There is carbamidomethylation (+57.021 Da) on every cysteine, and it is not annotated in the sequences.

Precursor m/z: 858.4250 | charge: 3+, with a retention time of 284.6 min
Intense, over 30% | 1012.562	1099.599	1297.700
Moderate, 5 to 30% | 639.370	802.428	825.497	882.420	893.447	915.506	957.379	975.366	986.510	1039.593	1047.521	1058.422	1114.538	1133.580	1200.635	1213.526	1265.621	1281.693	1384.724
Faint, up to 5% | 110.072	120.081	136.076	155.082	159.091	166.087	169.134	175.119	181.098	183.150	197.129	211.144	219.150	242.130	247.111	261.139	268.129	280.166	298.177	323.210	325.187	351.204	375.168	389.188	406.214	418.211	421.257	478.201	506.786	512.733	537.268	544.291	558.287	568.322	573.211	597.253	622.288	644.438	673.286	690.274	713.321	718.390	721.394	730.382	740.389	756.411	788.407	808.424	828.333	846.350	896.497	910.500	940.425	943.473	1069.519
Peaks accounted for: y11 (1297.700), y8 (1012.562), y9 (1099.599), y12 (1384.724), y6 (802.428), y10 (1200.635), b11-H2O (1058.422), y5 (639.370), b10-H2O (957.379), y7 (915.506), b9-H2O (828.333), F immonium (120.081), b9 (846.350), y4 (568.322), b6-H2O (597.253), y1 (175.119), int PL-CO (183.150), int LSP (298.177), Y immonium (136.076), int GP (155.082), y8++ (506.786), int PL (211.144), int LSP-H2O (280.166), y3 (421.257)
Candidate: TEGPTESSGETLSPTSPLYAFFVR
Confidence in the match: firm, 99%
Not ruled out: none
Formula: C115H173N27O40; Share of listed intensity explained: 66%; Bonds covered: 12 of 23; From protein: Uncharacterized protein (BN1205_046600, B9PUI7); Residues: 68-91; Order not shown by the fragments: T1-G9, E10-L12, F22-V23

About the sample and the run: The study covers Homo sapiens and Toxoplasma gondii RH. Conditions of this sample: strain: RH AP2XII-1 mAID / AP2XI-2 mAID; material: infected human foreskin fibroblast cells; genotype: AP2XII-1 and AP2XI-2 conditional double knockdown (auxin-inducible degron); treatment: indole-3-acetic acid (AP2 depletion); time: 48 h; medium: DMEM with 10% fetal bovine serum. The digesting enzyme was trypsin. Instrument = Q Exactive HF.